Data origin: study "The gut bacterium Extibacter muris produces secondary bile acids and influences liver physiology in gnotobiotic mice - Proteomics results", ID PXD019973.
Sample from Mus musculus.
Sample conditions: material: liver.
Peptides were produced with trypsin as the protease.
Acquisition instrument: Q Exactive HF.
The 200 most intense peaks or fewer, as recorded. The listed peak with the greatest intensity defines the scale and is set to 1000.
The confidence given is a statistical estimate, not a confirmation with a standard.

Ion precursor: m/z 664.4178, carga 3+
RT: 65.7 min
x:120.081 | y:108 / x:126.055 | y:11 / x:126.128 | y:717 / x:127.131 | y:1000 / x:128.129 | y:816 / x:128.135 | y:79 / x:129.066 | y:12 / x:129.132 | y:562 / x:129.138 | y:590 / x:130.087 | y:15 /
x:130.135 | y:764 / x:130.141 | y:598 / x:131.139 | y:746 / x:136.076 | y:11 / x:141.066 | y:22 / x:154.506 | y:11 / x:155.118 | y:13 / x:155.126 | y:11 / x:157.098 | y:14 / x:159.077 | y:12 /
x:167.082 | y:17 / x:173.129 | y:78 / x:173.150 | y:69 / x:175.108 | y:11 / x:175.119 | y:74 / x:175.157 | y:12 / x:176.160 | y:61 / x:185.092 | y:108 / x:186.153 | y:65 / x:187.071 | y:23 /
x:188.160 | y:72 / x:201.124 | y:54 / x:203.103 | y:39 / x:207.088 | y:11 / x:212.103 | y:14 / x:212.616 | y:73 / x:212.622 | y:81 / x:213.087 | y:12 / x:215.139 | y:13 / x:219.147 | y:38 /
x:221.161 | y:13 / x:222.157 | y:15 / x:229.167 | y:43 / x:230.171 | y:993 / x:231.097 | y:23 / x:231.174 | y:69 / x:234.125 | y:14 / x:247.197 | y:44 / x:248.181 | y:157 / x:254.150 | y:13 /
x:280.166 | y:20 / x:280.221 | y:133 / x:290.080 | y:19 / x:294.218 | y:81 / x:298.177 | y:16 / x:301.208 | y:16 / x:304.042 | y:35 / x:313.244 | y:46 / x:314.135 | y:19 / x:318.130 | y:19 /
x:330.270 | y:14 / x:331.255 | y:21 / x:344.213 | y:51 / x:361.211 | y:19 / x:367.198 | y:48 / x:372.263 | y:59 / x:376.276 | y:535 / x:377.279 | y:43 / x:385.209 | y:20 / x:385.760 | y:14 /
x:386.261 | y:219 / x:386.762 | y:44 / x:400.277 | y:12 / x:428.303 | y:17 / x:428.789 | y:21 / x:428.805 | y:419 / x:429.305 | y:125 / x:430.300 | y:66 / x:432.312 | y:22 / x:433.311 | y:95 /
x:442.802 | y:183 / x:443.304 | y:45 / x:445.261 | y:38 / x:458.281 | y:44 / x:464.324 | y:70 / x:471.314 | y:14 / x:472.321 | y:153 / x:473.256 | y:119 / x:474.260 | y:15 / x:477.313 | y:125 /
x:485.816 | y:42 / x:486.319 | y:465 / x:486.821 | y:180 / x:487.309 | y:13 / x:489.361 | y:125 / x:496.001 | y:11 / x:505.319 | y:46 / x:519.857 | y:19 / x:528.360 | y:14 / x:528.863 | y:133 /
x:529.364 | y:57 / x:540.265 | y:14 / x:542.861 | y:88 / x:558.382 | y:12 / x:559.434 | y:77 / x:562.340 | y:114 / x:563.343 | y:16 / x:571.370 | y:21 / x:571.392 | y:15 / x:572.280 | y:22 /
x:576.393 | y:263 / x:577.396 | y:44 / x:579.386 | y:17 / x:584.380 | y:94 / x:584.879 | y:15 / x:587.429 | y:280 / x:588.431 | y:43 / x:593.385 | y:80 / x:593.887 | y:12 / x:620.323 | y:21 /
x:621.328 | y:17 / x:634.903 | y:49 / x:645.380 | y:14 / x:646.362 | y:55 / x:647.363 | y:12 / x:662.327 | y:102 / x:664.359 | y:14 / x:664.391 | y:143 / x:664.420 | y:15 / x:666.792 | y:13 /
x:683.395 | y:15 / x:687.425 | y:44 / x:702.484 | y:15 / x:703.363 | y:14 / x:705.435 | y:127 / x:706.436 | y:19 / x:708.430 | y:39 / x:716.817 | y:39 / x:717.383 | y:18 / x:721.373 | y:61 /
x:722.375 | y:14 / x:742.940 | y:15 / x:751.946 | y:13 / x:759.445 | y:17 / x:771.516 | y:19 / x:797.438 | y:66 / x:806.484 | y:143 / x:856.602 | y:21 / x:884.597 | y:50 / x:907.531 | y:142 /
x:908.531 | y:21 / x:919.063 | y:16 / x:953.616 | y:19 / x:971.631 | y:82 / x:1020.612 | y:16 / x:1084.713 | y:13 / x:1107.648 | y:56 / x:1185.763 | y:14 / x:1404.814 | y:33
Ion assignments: 376.276 = y1 +K[TMT6plex]; 489.361 = y2 +L; 576.393 = y3 +S; 705.435 = y4 +E; 806.484 = y5 +T; 907.531 = y6 +T; 1020.612 = y7 +I; 1107.648 = y8 +S; 1404.814 = y11 +PSI; 587.429 = b1 +[TMT6plex]-K[TMT6plex]; 294.218 = b1++; 771.516 = b3 +PS; 386.261 = b3++; 884.597 = b4 +I; 442.802 = b4++; 971.631 = b5 +S; 486.319 = b5++; 1084.713 = b6 +I; 542.861 = b6++; 1185.763 = b7 +T; 593.385 = b7++; 708.430 = b9++ +TE; 751.946 = b10++ +S; 558.382 = y3-H2O; 687.425 = y4-H2O; 344.213 = y4-H2O++; 445.261 = y6-H2O++; 645.380 = y10-H2O++; 953.616 = b5-H2O; 477.313 = b5-H2O++; 584.380 = b7-H2O++; 634.903 = b8-H2O++; 742.940 = b10-H2O++; 559.434 = a1; 856.602 = a4; 664.420 = p+++; 157.098 = PS-CO internal; 167.082 = PS-H2O internal; 173.129 = SI-CO internal; 175.108 = TT-CO internal; 185.092 = PS internal; 201.124 = SI internal; 203.103 = TT internal; 213.087 = TE-H2O internal; 215.139 = IT internal; 231.097 = TE internal; 280.166 = PSI-H2O internal; 298.177 = PSI internal; 318.130 = TES internal; 385.209 = PSIS internal; 230.171 = whole tag; 126.128 = reporter ion; 127.131 = reporter ion; 128.129 = reporter ion; 128.135 = reporter ion; 129.132 = reporter ion; 129.138 = reporter ion; 130.135 = reporter ion; 130.141 = reporter ion; 131.139 = reporter ion; 231.174 = whole tag iso1; 377.279 = y1 iso1; 386.762 = b3++ iso1; 443.304 = b4++ iso1; 486.821 = b5++ iso1; 577.396 = y3 iso1; 584.879 = b7-H2O++ iso1; 588.431 = b1 iso1; 593.887 = b7++ iso1; 706.436 = y4 iso1; 908.531 = y6 iso1
Peptide call: [TMT6plex]-K[TMT6plex]PSISITTESLK[TMT6plex] [very high]
Modifications: a TMT 6/10/11-plex tag on the N-terminus, a TMT 6/10/11-plex tag on K1 and a TMT 6/10/11-plex tag on K12
Elemental formula: C81[13C]12H162N17[15N]3O26
Calculated monoisotopic mass: 1990.2283 Da
Precursor mass error: +1.7 ppm
Intensity explained: 74%
Cleavages seen: 10 of 11
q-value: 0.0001
From protein: Apoptotic chromatin condensation inducer in the nucleus (Acin1, Q9JIX8)
Residues: 861-872
Neutral mass: 1990.232 Da